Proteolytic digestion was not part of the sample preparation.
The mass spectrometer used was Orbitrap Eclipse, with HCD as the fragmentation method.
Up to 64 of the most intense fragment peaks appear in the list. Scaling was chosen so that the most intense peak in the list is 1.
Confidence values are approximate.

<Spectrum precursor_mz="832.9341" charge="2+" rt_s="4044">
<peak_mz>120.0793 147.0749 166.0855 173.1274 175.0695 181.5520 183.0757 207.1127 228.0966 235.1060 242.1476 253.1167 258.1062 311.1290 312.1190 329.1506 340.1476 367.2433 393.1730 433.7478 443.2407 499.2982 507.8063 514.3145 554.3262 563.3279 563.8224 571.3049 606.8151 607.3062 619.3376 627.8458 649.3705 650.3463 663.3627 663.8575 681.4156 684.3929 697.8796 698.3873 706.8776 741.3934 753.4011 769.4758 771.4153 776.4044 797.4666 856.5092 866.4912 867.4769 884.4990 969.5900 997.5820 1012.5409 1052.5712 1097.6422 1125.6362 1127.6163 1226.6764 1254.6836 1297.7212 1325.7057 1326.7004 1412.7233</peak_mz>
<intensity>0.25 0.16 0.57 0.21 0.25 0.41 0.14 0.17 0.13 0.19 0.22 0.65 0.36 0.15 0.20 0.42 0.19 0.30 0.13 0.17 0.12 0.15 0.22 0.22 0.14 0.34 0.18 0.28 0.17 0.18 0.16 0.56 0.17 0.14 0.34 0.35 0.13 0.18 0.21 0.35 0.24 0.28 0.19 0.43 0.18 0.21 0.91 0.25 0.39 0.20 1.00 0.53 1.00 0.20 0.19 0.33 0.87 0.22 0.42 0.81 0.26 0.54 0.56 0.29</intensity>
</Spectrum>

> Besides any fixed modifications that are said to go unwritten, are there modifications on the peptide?
No modification to report.

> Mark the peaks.
166.0855 y1, 253.1167 y2, 340.1476 y3, 776.4044 y14++, 367.2433 b3, 514.3145 b4, 698.3873 b6, 797.4666 b7, 884.4990 b8, 997.5820 b9, 499.2982 b9++, 1125.6362 b10, 563.3279 b10++, 1254.6836 b11, 627.8458 b11++, 1325.7057 b12, 663.3627 b12++, 706.8776 b13++, 235.1060 y2-H2O, 393.1730 y4-H2O, 866.4912 b8-H2O, 867.4769 b8-NH3, 433.7478 b8-H2O++, 554.3262 b10-H2O++, 619.3376 b11-NH3++, 697.8796 b13-H2O++, 741.3934 b14-H2O++, 769.4758 a7, 969.5900 a9, 1097.6422 a10, 1297.7212 a12, 147.0749 internal SS-CO, 175.0695 internal SS, 242.1476 internal LQ, 258.1062 internal QE, 120.0793 immonium F, 1326.7004 b12 isotope

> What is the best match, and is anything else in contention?
LPRFPSVSLQEASSF
Posterior probability: 0.99
Alternative assignments: none

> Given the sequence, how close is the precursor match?
Since the calculated m/z is 832.9358, the error works out to -2.0 ppm.